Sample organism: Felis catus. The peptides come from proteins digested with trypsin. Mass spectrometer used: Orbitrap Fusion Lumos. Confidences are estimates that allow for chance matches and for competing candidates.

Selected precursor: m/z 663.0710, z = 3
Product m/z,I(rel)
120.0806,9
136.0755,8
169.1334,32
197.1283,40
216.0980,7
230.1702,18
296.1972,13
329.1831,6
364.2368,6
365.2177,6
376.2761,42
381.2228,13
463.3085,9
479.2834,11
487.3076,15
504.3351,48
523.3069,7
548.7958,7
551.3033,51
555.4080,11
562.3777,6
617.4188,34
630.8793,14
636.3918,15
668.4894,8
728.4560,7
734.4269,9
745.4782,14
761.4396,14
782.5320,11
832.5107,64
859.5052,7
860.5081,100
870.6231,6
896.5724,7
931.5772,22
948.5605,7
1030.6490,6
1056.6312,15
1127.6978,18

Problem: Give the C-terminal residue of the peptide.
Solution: Lysine, written K.

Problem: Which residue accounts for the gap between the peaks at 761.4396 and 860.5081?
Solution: A gap of 99.0685 fits valine (V), residue mass 99.0684.

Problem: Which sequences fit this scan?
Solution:
  (tmt)-GTYIPVPVVSQLQK(tmt): 99%

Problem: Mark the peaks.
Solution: 376.2761 -> y1+ +K(tmt), 504.3351 -> y2+ +Q, 617.4188 -> y3+ +L, 745.4782 -> y4+ +Q, 832.5107 -> y5+ +S, 931.5772 -> y6+ +V, 1030.6490 -> y7+ +V, 1127.6978 -> y8+ +P, 551.3033 -> b3+ +(tmt)-GTY, 761.4396 -> b5+ +IP, 860.5081 -> b6+ +V, 1056.6312 -> b8+ +PV, 487.3076 -> y2-NH3+, 728.4560 -> y4-NH3+, 523.3069 -> a3+, 169.1334 -> PV-CO internal, 197.1283 -> PV internal, 216.0980 -> SQ internal, 296.1972 -> VPV internal, 329.1831 -> SQL internal, 136.0755 -> imm Y, 230.1702 -> cleaved tag
Looks chimeric with: (tmt)-VLLINNAATLGDVSK(tmt) (3+, m/z 662.74): 463.3085 -> y2+, 555.4080 -> b3+, 562.3777 -> y3+, 668.4894 -> b4+, 734.4269 -> y5+, 782.5320 -> b5+, 896.5724 -> b6+, 948.5605 -> y7+